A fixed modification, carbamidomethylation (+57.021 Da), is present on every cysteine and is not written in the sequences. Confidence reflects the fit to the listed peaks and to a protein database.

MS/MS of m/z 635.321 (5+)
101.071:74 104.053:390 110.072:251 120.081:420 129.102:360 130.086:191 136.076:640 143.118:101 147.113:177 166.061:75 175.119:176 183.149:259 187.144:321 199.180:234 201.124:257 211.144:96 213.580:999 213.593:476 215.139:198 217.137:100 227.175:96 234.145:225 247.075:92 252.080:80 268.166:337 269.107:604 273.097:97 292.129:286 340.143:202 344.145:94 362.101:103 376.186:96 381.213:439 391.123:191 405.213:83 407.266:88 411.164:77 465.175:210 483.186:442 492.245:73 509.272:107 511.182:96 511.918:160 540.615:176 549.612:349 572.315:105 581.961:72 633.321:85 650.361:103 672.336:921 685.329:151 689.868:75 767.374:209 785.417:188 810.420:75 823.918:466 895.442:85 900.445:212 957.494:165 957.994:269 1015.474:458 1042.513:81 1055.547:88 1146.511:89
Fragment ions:
* 147.113 = y1
* 234.145 = y2
* 381.213 = y3
* 509.272 = y4
* 672.336 = y5
* 785.417 = y6
* 900.445 = y7
* 1015.474 = y8
* 1146.511 = y9
* 269.107 = b2
* 340.143 = b3
* 767.374 = b14²⁺
* 511.918 = b14³⁺
* 823.918 = b15²⁺
* 549.612 = b15³⁺
* 581.961 = b16³⁺
* 957.494 = b18²⁺
* 129.102 = y1-H2O
* 130.086 = y1-NH3
* 492.245 = y4-NH3
* 183.149 = internal LP-CO
* 211.144 = internal LP
* 247.075 = internal MD
* 268.166 = internal PLG
* 292.129 = internal YQ
* 344.145 = internal DDI
* 362.101 = internal MDD
* 405.213 = internal IYQ
* 101.071 = immonium Q
* 104.053 = immonium M
* 110.072 = immonium H
* 120.081 = immonium F
* 136.076 = immonium Y
* 957.994 = b18²⁺+i
First choice: MHAAYIRPGGVHQDLPLGLMDDIYQFSK
Match confidence: firm
Other possibilities: nothing close
Formula: C143H218N38O40S2; Cleavages seen: 15 of 27; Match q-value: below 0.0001; From protein: NADH dehydrogenase [ubiquinone] iron-sulfur protein 2, mitochondrial (NDUFS2, O75306); Taxon: Homo sapiens; Measured neutral mass: 3171.569 Da

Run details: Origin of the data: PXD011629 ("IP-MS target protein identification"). Sample conditions: material: SDS-PAGE gel band of immunoprecipitate; treatment: immunoprecipitation with monoclonal antibody; extract: antibody pull-down, in-gel digest. The proteins underwent trypsin digestion. Fragmentation used: HCD.